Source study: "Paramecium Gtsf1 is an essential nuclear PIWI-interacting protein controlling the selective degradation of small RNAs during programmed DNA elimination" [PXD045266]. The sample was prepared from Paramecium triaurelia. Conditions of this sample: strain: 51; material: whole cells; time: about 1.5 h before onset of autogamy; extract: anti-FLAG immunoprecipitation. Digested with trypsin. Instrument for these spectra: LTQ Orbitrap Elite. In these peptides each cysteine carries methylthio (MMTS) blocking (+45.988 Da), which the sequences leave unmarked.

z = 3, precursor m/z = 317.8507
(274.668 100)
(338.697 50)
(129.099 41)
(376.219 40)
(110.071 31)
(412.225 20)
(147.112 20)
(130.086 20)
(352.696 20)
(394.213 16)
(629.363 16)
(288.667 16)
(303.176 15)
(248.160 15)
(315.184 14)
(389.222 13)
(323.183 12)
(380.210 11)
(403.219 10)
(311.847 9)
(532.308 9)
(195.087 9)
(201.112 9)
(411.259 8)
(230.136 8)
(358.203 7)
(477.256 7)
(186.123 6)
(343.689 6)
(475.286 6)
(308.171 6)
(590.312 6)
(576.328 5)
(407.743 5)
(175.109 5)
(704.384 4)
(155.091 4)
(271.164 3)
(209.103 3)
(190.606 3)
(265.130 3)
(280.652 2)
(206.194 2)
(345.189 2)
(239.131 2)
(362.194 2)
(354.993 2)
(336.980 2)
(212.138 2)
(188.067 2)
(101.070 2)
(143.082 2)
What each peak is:
ion	m/z
y(1)	147.112
y(2)	248.160
y(4)	376.219
y(5)	475.286
y(6)	532.308
y(7)	629.363
y(7)^2+	315.184
y(9)^2+	407.743
b(2)	195.087
b(3)	323.183
b(5)	477.256
b(5)^2+	239.131
b(6)	576.328
b(6)^2+	288.667
b(8)	704.384
b(8)^2+	352.696
b(9)^2+	403.219
y(1)-NH3	130.086
b(7)-H2O^2+	308.171
b(8)-H2O^2+	343.689
b(9)-H2O^2+	394.213
precursor-H2O^3+	311.847
int GK	186.123
immonium H	110.071
Best candidate: HGKPGVGATK - firm
Explained intensity: 48%
Bonds covered: 8 of 9
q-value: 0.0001
Precursor neutral mass: 950.530 Da
Residues the ladder does not order: G7-A8